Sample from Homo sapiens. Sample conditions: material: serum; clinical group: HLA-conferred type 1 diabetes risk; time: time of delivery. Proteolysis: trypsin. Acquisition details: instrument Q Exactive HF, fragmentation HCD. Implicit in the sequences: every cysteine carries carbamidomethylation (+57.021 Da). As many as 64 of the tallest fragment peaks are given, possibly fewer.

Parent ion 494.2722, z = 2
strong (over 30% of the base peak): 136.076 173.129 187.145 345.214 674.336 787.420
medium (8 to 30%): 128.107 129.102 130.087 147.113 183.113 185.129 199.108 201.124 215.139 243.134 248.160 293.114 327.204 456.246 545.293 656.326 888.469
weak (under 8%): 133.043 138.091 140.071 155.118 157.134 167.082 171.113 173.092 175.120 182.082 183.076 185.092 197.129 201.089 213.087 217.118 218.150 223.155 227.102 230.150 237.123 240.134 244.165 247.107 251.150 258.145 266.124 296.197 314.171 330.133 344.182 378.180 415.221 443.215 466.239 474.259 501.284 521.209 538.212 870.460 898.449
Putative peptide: VTIEAEPTK (confidence 99%)
Molecular formula: C43H74N10O16
Error: +1.4 ppm
Backbone bonds with an ion: 8 of 8
Precursor neutral mass: 986.530 Da
Termini: one end was not made by the enzyme
Stretches of unproven order: none
Ions assigned:
147.11,y1
248.16,y2
345.21,y3
474.26,y4
545.29,y5
674.34,y6
787.42,y7
888.47,y8
201.12,b2
129.10,y1-H2O
130.09,y1-NH3
230.15,y2-H2O
327.20,y3-H2O
456.25,y4-H2O
656.33,y6-H2O
870.46,y8-H2O
183.11,b2-H2O
296.20,b3-H2O
173.13,a2
171.11,int. PT-CO
173.09,int. EA-CO
183.08,int. EA-H2O
187.15,int. TI-CO
197.13,int. TI-H2O
199.11,int. PT
201.09,int. EA
215.14,int. TI
227.10,int. EP
243.13,int. IE
314.17,int. IEA
330.13,int. EAE
344.18,int. TIE
415.22,int. TIEA
443.22,int. IEAE